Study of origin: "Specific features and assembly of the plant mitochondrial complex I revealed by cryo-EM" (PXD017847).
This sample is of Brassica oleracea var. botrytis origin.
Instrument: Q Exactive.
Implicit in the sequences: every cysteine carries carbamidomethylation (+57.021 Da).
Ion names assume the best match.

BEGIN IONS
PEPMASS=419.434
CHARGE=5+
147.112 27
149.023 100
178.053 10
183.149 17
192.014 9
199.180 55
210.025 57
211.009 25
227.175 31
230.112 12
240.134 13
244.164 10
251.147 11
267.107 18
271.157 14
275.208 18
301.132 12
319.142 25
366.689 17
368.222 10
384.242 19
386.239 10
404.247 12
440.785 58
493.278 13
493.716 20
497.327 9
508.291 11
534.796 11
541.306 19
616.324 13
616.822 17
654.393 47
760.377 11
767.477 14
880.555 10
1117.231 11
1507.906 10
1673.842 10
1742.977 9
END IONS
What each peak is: 147.112: y1 +K, 275.208: y2 +K, 404.247: y3 +E, 541.306: y4 +H, 271.157: y4 2+, 654.393: y5 +I, 767.477: y6 +L, 384.242: y6 2+, 880.555: y7 +I, 440.785: y7 2+, 497.327: y8 2+ +I, 230.112: b2 +TQ, 760.377: b6, 386.239: y3-H2O, 493.716: b8-NH3 2+, 493.278: int(LIHE), 508.291: int(IHEK)
Proposed peptide: TQKCELENPIILIHEKK (almost certain)
Molecular formula: C92H157N25O28S | Observed mass: 2092.134 Da | Order not fixed by the main ion series: T1-Q2, K3-L6, E7-P9